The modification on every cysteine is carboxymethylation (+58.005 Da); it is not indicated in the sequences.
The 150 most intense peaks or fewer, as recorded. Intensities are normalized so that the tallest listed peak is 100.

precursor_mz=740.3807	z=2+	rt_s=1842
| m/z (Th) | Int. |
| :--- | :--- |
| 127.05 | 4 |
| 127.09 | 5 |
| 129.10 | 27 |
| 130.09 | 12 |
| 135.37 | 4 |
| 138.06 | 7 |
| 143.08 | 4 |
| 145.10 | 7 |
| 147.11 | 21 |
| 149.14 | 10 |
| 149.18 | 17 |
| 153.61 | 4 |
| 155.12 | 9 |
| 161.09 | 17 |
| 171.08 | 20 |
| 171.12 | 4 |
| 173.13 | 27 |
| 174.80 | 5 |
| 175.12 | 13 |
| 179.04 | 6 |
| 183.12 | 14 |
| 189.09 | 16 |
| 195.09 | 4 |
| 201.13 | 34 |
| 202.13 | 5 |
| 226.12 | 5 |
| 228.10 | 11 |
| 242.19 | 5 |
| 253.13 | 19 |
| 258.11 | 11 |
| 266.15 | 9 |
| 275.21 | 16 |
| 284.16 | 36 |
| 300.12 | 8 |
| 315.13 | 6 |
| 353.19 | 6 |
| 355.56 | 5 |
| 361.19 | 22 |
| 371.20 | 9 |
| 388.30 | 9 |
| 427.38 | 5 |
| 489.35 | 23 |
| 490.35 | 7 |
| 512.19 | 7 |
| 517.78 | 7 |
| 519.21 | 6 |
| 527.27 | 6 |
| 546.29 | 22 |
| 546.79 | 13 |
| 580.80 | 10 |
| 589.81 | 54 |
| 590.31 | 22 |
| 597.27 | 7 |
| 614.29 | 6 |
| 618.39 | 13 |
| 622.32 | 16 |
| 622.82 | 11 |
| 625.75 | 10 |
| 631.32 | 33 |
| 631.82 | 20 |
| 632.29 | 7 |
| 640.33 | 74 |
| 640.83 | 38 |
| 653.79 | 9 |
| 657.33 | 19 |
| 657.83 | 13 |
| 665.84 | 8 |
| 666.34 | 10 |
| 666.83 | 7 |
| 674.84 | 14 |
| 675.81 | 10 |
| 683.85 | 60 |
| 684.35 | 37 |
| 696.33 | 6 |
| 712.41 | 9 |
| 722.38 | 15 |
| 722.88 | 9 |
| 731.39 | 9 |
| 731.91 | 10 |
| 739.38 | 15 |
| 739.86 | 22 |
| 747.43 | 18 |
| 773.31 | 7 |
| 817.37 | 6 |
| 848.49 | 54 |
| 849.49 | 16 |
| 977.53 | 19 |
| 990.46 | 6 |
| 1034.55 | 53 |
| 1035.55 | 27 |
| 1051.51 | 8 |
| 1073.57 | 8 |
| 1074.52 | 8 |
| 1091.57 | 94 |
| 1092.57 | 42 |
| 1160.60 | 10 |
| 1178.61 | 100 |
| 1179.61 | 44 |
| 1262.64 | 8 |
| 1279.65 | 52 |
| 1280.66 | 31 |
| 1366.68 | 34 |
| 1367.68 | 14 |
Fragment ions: 147.11 [y1], 275.21 [y2], 388.30 [y3], 489.35 [y4], 618.39 [y5], 747.43 [y6], 848.49 [y7], 977.53 [y8], 1034.55 [y9], 517.78 [y9++], 1091.57 [y10], 546.29 [y10++], 1178.61 [y11], 589.81 [y11++], 1279.65 [y12], 640.33 [y12++], 1366.68 [y13], 683.85 [y13++], 201.13 [b2], 129.10 [y1-H2O], 130.09 [y1-NH3], 1073.57 [y10-H2O], 1160.60 [y11-H2O], 580.80 [y11-H2O++], 631.32 [y12-H2O++], 674.84 [y13-H2O++], 183.12 [b2-H2O], 284.16 [b3-H2O], 614.29 [b7-H2O], 173.13 [a2], 731.39 [prec-H2O++], 161.09 [internal ST-CO], 171.08 [internal ST-H2O], 189.09 [internal ST], 242.19 [internal LK], 202.13 [b2 iso1], 490.35 [y4 iso1], 546.79 [y10++ iso1], 590.31 [y11++ iso1], 631.82 [y12-H2O++ iso1], 640.83 [y12++ iso1], 684.35 [y13++ iso1], 849.49 [y7 iso1], 1035.55 [y9 iso1], 1092.57 [y10 iso1], 1179.61 [y11 iso1], 1280.66 [y12 iso1], 1367.68 [y13 iso1]
Best match: ISTSGGETEETLKK 99%
Chemical formula: C61H106N16O26
Calculated mass: 1478.7464 Da
Precursor mass error: +0.3 ppm
Intensity explained: 73%
Bond coverage: 13 of 13
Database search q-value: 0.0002
Observed mass: 1478.747 Da
Order taken from the database: none

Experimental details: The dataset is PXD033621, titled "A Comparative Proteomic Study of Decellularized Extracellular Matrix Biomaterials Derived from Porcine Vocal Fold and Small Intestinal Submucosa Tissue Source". Organism of origin: Sus scrofa. Experimental condition: material: small intestinal submucosa; treatment: decellularized (commercial). Proteolysis was carried out with trypsin. The spectra were recorded on Orbitrap Fusion.